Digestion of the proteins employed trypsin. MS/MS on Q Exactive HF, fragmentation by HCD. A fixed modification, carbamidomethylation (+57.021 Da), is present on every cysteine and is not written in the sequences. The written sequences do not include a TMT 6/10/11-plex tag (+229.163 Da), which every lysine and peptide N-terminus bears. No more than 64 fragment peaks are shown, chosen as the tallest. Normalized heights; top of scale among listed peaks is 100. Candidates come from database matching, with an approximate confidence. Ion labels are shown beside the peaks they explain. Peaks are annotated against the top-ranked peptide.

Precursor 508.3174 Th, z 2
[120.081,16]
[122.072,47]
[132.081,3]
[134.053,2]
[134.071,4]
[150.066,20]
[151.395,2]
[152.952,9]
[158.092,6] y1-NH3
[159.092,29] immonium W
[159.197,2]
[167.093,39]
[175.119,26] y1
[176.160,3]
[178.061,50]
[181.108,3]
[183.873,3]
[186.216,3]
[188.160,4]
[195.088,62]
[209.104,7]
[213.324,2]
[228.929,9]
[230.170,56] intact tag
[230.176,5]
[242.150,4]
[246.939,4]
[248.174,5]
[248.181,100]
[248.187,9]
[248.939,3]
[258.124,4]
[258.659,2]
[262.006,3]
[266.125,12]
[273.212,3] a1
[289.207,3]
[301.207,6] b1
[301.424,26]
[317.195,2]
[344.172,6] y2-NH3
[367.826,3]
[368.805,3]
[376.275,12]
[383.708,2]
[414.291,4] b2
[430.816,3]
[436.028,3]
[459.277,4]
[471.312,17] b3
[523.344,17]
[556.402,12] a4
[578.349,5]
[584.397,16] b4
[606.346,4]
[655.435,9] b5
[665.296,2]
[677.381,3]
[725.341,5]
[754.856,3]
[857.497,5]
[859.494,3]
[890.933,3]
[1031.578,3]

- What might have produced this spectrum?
  AIGLAWR
Certainty: very likely, 95%
Runners-up: n/a

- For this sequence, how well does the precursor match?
  By calculation the m/z is 508.3161, which means an error of +2.5 ppm.

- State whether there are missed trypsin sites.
  It has none.